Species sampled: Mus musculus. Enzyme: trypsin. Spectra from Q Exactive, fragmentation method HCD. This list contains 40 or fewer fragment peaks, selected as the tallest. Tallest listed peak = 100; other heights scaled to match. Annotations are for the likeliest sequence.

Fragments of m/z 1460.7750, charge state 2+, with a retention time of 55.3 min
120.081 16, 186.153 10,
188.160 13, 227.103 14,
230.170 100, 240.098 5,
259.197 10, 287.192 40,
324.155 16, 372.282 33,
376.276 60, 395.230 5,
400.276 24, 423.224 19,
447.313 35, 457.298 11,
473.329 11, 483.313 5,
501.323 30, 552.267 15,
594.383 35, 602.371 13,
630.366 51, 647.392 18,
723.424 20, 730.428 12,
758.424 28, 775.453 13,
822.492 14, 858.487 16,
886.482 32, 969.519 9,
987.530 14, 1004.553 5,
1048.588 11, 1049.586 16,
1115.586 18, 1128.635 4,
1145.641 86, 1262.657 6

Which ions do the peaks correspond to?
120.081: imm(F)
227.103: internal PE
230.170: intact tag
259.197: a1
287.192: b1
324.155: internal PPE
372.282: a2
376.276: y1
400.276: b2
423.224: internal LPDP
447.313: y2
473.329: a3
483.313: b3-H2O
501.323: b3
552.267: internal PPEVE
594.383: y3
602.371: a4
630.366: b4
723.424: y4
730.428: a5
758.424: b5
822.492: y5
858.487: a6
886.482: b6
969.519: b7-H2O
987.530: b7
1048.588: y7
1115.586: b8
1145.641: y8
1262.657: b9

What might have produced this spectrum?
[TMT6plex]-GLTEQQTQFTSLPDPPEVEFAK[TMT6plex]
Confidence in the match: 0.99
Lower-ranked matches: none found

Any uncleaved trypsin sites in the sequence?
None present.

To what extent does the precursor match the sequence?
Calculated m/z: 1460.7709; error: +2.8 ppm.

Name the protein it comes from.
Nebulin (Neb, A0A571BF58), residues 240 to 261 (shared; other genes: 1).